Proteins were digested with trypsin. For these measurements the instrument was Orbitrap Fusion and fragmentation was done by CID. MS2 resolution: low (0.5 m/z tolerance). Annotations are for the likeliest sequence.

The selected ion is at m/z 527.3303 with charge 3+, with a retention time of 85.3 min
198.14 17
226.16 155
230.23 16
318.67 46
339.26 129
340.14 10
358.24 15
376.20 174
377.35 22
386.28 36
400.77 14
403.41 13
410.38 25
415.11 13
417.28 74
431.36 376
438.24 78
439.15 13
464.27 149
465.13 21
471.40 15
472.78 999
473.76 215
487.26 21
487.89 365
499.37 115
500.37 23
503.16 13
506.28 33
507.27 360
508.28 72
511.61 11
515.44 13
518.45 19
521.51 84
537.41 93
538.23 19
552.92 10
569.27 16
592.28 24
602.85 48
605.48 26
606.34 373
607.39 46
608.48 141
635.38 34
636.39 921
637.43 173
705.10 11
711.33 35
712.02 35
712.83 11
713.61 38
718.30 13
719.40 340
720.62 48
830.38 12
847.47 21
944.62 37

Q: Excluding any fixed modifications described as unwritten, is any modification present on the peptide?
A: Yes, it carries a TMT 6/10/11-plex tag on the N-terminus and a TMT 6/10/11-plex tag on K10.

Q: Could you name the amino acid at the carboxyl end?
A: The residue is lysine (K).

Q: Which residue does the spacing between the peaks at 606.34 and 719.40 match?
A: Here the gap is 113.06, a match for leucine or isoleucine (L/I) with its residue mass of 113.08.

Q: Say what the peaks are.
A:
ion	m/z
b(4)++	318.67
y(1)	376.20
y(1) M+1	377.35
b(2)	386.28
b(6)++	431.36
y(6)-NH3++ or y(6)-H2O++	464.27
y(6)++	472.78
b(7)++	487.89
b(3)	499.37
b(3) M+1	500.37
y(2)	507.27
y(2) M+1	508.28
parent-H2O+++	521.51
b(8)++	537.41
b(9)++	602.85
y(3)	606.34
y(3) M+1	607.39
b(4)	636.39
b(4) M+1	637.43
y(4)	719.40
y(5)	847.47
y(6)	944.62

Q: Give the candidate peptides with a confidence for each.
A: (tmt)-GVLHPQLVMK(tmt) - firm

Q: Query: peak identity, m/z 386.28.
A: m/z 386.28 represents b(2), namely the first 2 residues (GV), charge 1+.

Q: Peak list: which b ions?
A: b2, b3, b4, b6, b7, b8 and b9.